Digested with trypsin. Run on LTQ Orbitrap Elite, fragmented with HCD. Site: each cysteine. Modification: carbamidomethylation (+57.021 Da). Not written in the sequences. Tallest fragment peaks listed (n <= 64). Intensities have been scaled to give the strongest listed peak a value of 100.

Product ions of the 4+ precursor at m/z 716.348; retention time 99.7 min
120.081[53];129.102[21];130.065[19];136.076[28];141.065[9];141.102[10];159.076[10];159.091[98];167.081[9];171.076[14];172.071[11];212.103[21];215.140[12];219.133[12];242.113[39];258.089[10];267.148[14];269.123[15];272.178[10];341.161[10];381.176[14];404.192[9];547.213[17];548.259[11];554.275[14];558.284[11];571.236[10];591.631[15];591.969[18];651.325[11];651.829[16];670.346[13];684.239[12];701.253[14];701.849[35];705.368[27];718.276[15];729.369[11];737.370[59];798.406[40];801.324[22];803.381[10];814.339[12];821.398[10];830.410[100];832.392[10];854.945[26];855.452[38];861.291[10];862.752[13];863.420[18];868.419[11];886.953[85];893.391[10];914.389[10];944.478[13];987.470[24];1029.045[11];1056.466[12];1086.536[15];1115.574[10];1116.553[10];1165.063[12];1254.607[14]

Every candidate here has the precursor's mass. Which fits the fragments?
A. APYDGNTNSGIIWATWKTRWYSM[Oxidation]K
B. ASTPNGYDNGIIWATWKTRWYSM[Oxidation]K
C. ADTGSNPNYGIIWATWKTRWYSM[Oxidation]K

Candidate B. Count of matched b and y ions: 10 for A, 13 for B and 10 for C.

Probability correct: 99%
What each peak is: y12++ = 830.41, W immonium = 159.09, y13++ = 886.95, y11++ = 737.37, y12-CH4SO++ = 798.41, b3-H2O = 242.11, y13-CH4SO++ iso1 = 855.45, y10++ = 701.85, Y immonium = 136.08, y11-CH4SO++ = 705.37, y13-CH4SO++ = 854.95, y7 = 987.47, PN internal = 212.10, y1-H2O = 129.10, y13+++ iso1 = 591.97, PNGYD internal = 547.21, y9++ iso1 = 651.83, y17++ = 1086.54, y13+++ = 591.63, PNG internal = 269.12, y3 = 381.18, y21+++ = 868.42, NG internal = 172.07, y8++ = 558.28, y9++ = 651.33, y8 = 1115.57, b2 = 159.08, y12-H2O++ = 821.40, b2-H2O = 141.07